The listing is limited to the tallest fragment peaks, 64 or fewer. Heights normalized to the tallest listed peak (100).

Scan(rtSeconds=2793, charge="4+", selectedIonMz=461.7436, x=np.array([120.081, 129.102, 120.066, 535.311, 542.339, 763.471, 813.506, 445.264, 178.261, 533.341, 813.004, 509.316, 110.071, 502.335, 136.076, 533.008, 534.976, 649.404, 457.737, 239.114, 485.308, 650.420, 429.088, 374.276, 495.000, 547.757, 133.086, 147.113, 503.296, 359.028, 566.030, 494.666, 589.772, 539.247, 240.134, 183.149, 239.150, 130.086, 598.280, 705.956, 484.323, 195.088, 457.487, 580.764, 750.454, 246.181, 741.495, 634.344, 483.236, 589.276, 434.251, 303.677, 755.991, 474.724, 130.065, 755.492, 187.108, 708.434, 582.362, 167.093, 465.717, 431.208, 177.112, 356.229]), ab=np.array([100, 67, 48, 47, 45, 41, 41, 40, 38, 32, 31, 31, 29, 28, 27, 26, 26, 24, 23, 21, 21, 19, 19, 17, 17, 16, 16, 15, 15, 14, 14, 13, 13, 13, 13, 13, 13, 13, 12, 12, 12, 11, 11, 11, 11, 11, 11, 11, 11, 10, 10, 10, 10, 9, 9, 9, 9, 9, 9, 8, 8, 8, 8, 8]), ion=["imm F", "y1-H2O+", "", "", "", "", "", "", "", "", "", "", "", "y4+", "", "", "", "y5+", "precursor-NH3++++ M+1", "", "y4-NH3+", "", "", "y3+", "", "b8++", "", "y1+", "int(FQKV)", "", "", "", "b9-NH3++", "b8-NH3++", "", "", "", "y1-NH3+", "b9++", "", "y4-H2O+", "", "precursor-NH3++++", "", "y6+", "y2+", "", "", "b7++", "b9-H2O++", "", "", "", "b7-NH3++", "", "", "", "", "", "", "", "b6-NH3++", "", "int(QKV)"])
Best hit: KMREWFSETFQKVK 0.99
Formula: C85H130N22O22S | Precursor mass error: +0.1 ppm | Share of listed intensity explained: 36% | Source protein: Apolipoprotein C-I (APOC1, P02654) | Taxon: Homo sapiens | Neutral mass: 1842.945 Da | Order taken from the database: K1-S7

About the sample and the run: The sample was obtained from Homo sapiens. The sample: material: brain tumor tissue; clinical group: medulloblastoma; extract: HLA class II immunoprecipitation (Tü39 and L243). Enzyme: none (no digestion step). The instrument was Orbitrap Fusion Lumos, and the fragmentation method was HCD.